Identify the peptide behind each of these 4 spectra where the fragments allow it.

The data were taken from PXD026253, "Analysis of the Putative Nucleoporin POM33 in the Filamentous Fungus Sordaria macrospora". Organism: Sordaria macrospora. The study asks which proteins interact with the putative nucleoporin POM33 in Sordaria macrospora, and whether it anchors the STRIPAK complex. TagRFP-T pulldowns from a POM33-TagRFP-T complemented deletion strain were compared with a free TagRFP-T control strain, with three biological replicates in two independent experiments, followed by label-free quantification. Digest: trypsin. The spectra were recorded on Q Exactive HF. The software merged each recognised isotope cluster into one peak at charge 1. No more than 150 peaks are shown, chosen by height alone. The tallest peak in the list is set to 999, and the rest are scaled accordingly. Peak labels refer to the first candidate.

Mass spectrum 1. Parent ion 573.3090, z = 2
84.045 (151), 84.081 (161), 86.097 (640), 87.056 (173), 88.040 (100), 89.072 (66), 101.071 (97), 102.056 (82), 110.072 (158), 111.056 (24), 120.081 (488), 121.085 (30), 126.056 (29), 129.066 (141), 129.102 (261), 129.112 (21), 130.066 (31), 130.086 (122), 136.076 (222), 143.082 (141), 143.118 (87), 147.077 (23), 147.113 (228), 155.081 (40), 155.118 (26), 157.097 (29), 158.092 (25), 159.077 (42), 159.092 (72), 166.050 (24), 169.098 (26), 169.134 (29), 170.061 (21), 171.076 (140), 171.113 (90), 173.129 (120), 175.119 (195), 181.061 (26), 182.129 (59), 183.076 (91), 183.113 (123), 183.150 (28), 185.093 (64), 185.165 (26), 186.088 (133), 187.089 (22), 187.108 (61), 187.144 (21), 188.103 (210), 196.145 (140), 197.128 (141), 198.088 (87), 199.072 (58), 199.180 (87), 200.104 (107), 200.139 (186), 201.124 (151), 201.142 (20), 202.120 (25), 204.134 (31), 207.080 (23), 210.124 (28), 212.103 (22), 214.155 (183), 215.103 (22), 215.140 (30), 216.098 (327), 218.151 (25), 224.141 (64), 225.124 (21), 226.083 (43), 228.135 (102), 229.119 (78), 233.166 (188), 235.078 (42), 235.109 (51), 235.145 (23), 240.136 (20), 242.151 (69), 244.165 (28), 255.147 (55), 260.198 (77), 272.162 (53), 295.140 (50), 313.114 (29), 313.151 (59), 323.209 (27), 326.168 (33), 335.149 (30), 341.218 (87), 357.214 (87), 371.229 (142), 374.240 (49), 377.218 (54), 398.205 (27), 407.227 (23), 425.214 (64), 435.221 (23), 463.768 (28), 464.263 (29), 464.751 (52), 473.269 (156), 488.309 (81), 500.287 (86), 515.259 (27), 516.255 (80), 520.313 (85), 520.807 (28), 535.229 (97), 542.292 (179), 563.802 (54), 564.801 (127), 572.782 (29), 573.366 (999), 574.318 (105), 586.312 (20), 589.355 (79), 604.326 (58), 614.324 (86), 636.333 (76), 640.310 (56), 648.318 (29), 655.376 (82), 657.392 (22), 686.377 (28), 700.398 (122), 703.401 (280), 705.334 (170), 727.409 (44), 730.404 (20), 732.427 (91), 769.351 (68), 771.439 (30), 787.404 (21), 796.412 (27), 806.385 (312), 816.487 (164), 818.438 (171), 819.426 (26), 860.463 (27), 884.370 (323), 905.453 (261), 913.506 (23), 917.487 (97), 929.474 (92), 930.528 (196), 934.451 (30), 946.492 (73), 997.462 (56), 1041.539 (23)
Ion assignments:
| m/z | ion |
|---|---|
| 86.097 | imm L/I |
| 216.098 | TGG internal |
| 703.401 | y7 |
| 129.102 | y1-H2O |
| 147.113 | y1 |
| 542.292 | b5 |
| 818.438 | y8 |
| 84.081 | imm K-NH3 |
| 84.045 | imm E-H2O |
| 201.124 | a2 |
| 564.801 | precursor-NH3²⁺ |
| 130.086 | y1-NH3 |
| 228.135 | GGI internal |
| 88.040 | imm D |
| 917.487 | y9 |
| 198.088 | TGG-H2O internal |
| 357.214 | y4-NH3 |
| 102.056 | a1 |
| 229.119 | b2 |
| 260.198 | y2 |
| 604.326 | y6 |
| 374.240 | y4 |
| 686.377 | y7-NH3 |
| 586.312 | y6-H2O |
Ranking:
1. Q(deam)VVDVETGGIK | 45%
2. QVVDVETGGIK picked at isotope +1 | 35%
The extra dalton could be deamidation or an isotope peak.
Measured neutral mass: 1144.603 Da

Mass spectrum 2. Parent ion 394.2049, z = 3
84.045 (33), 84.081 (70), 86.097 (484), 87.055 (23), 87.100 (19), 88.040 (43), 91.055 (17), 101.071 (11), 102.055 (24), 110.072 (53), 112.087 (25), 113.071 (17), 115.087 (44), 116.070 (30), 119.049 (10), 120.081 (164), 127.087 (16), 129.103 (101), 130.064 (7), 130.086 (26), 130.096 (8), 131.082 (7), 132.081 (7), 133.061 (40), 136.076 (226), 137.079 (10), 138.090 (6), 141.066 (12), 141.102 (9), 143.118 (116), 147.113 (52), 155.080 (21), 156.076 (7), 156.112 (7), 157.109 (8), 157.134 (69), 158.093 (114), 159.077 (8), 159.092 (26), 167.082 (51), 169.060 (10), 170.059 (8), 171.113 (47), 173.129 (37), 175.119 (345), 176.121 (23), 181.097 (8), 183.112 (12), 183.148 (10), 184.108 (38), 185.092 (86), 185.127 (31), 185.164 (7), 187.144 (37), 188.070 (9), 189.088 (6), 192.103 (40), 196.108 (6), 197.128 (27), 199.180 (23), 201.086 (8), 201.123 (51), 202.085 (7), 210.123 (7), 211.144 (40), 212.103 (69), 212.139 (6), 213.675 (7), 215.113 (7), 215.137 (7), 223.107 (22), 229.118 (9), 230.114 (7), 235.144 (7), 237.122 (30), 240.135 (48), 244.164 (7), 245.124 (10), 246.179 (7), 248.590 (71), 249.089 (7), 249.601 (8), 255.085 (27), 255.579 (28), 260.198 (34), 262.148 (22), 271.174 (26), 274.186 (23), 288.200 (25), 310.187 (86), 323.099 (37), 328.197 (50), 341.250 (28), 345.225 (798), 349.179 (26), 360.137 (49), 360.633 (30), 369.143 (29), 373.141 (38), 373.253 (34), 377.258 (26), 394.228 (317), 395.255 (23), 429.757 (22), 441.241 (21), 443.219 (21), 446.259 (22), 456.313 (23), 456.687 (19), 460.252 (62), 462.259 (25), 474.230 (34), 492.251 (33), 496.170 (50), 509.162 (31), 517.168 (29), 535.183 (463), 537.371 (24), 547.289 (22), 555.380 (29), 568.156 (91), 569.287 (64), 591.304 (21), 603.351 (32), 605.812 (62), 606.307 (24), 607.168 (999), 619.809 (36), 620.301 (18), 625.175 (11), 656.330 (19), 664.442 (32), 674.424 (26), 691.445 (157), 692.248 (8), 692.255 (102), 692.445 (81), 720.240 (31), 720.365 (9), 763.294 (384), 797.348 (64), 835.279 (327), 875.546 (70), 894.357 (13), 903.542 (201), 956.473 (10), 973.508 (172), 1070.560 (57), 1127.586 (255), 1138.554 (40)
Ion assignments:
| m/z | ion |
|---|---|
| 345.225 | y3 |
| 86.097 | imm L/I |
| 175.119 | y1 |
| 158.093 | y1-NH3 |
| 460.252 | y4 |
| 328.197 | y3-NH3 |
| 88.040 | imm D |
| 271.174 | y2-NH3 |
| 288.200 | y2 |
| 112.087 | imm R-NH3 |
| 176.121 | y1 iso1 |
| 443.219 | y4-NH3 |
| 87.100 | imm L/I iso1 |
| 720.365 | b6 |
| 157.109 | y1-H2O |
Ranking:
1. TMRAM(ox)LDGIR picked at isotope +1 | 35%
2. TM(ox)RAMLDGIR picked at isotope +1 | 25%
Same sequence; the site is what is uncertain.
Measured neutral mass: 1179.593 Da (M+1 peak)

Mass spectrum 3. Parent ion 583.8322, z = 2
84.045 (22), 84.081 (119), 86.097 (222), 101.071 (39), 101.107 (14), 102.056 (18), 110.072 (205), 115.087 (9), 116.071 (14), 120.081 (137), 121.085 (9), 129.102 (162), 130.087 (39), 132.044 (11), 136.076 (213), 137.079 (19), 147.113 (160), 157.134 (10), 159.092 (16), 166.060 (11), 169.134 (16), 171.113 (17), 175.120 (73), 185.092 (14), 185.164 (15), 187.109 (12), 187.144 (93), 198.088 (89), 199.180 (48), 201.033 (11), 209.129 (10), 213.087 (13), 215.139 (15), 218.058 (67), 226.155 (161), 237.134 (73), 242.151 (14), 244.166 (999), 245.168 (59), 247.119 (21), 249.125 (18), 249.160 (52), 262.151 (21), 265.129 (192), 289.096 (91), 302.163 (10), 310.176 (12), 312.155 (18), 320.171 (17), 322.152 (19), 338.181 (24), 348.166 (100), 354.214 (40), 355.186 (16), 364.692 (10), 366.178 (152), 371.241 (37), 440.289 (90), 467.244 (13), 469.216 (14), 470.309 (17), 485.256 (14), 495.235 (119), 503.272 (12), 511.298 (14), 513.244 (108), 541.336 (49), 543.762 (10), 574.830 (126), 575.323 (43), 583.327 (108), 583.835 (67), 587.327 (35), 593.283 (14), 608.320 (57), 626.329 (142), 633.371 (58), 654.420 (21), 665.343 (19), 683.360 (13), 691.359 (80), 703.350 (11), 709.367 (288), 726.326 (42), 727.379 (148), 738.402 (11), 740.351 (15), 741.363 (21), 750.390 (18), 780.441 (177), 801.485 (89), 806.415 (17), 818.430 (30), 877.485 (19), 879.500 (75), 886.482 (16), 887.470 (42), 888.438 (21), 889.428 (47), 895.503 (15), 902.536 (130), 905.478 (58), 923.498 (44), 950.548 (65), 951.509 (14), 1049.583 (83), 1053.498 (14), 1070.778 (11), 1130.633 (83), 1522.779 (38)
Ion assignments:
| m/z | ion |
|---|---|
| 244.166 | y2 |
| 709.367 | b6-H2O |
| 86.097 | imm L/I |
| 110.072 | imm H |
| 265.129 | b2 |
| 129.102 | y1-H2O |
| 226.155 | y2-H2O |
| 147.113 | y1 |
| 366.178 | b3 |
| 727.379 | b6 |
| 626.329 | b5 |
| 120.081 | imm F |
| 902.536 | y8 |
| 574.830 | precursor-H2O²⁺ |
| 84.081 | imm K-NH3 |
| 495.235 | b4-H2O |
| 513.244 | b4 |
| 348.166 | b3-H2O |
| 187.144 | LT-CO internal |
| 440.289 | y4 |
| 801.485 | y7 |
| 237.134 | a2 |
| 583.835 | precursor²⁺ |
| 245.168 | y2 iso1 |
| 608.320 | b5-H2O |
| 541.336 | y5 |
| 923.498 | b8 |
| 575.323 | precursor-NH3²⁺ |
| 130.087 | y1-NH3 |
| 338.181 | a3 |
| 654.420 | y6 |
| 247.119 | b2-H2O |
| 249.125 | TF internal |
| 806.415 | b7-H2O |
| 355.186 | b6-H2O²⁺ |
| 895.503 | a8 |
| 215.139 | LT internal |
| 511.298 | y9-H2O²⁺ |
| 101.107 | imm K |
| 121.085 | imm F iso1 |
Ranking:
1. (fo)-VHTFLTPVPK | 85%
Mods: formylation on the N-terminus
Molecular formula: C56H87N13O14
Species: Sordaria macrospora
Measured neutral mass: 1165.650 Da

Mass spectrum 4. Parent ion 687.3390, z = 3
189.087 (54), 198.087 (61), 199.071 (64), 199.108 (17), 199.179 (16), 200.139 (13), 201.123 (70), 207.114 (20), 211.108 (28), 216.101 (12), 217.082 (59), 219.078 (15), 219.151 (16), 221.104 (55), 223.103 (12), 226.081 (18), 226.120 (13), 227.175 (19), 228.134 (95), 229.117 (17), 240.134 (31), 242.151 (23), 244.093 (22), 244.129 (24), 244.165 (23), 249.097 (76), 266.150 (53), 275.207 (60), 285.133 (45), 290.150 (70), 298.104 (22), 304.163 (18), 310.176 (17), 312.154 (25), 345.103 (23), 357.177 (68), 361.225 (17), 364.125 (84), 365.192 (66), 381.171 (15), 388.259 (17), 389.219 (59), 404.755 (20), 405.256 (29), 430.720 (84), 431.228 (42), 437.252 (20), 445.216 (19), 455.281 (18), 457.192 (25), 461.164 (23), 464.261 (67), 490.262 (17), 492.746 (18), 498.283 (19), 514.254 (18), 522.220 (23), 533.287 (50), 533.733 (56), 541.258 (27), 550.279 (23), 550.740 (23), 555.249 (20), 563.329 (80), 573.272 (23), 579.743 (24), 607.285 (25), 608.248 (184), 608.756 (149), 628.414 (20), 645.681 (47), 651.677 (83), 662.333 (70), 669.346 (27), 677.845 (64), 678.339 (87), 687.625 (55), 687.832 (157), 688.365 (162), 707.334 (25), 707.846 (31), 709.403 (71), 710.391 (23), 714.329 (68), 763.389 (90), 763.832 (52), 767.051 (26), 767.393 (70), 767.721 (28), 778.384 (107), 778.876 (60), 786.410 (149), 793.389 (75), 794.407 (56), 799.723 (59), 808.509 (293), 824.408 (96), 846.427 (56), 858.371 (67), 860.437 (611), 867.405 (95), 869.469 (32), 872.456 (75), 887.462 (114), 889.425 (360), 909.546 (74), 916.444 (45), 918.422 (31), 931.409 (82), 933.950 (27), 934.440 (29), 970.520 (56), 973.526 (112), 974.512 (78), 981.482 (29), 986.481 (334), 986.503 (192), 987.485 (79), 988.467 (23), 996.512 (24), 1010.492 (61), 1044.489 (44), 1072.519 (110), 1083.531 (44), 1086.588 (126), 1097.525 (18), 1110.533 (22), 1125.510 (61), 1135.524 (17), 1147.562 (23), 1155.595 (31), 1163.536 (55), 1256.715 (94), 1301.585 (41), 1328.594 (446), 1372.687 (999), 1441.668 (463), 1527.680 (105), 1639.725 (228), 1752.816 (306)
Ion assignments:
| m/z | ion |
|---|---|
| 889.425 | y9 |
| 986.481 | y10 |
| 1072.519 | b9 |
| 228.134 | b2 |
| 563.329 | b5 |
| 987.485 | y10 iso1 |
| 662.333 | b12²⁺ |
| 464.261 | b4 |
| 365.192 | b3 |
| 211.108 | b2-NH3 |
| 710.391 | b6 |
| 445.216 | y9²⁺ |
| 200.139 | a2 |
Ranking:
1. NLHVVFTM(ox)NPPGEDGLSSK picked at isotope +2 | 75%
Measured neutral mass: 2058.995 Da (M+2 peak)